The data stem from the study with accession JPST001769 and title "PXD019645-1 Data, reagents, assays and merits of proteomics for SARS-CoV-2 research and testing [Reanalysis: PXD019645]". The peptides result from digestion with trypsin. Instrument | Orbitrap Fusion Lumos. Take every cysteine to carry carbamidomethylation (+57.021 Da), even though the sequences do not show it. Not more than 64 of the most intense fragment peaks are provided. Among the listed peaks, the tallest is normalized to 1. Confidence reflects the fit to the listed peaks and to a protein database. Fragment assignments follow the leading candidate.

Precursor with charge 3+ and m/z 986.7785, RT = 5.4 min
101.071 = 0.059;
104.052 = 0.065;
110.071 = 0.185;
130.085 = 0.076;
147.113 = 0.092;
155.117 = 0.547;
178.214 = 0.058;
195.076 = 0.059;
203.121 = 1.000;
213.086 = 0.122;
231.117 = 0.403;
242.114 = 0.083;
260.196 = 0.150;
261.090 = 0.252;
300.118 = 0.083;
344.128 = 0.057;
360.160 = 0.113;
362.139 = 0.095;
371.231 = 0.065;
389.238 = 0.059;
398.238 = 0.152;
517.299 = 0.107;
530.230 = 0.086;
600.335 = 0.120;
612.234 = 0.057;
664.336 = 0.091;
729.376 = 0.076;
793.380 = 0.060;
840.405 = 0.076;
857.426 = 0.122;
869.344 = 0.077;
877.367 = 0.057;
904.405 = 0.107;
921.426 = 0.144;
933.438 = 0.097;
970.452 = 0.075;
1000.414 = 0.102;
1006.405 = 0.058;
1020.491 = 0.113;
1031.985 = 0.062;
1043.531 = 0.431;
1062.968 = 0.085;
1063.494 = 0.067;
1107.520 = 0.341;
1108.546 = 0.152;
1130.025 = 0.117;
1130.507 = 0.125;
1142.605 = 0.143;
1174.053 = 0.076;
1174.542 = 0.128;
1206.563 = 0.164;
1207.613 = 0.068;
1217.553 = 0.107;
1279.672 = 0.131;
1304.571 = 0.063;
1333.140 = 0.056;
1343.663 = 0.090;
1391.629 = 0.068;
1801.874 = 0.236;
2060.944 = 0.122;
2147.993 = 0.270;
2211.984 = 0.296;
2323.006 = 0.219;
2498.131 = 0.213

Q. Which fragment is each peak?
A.
203.121,a2
1043.531,y9-CH4SO
231.117,b2
1107.520,y9
2211.984,y19
2147.993,y19-CH4SO
261.090,int. ME
1801.874,y15-CH4SO
2323.006,y20-NH3
2498.131,y22
110.071,immonium H
260.196,y2
921.426,y7
1142.605,y10-CH4SO
600.335,y5-CH4SO
360.160,b3
1020.491,y8
517.299,y4
904.405,y7-NH3
933.438,y15 2+
362.139,int. MET
147.113,y1
664.336,y5
1343.663,y11
530.230,b5-H2O
1062.968,y18 2+
729.376,y6-CH4SO
130.085,y1-NH3
371.231,y3-H2O
104.052,immonium M
793.380,y6
389.238,y3
101.071,immonium Q
344.128,int. MET-H2O

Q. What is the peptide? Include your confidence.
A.
#1 VMETSAQSSGDHQEQHVSVQEM(+15.99)QELK (near certain, 99%)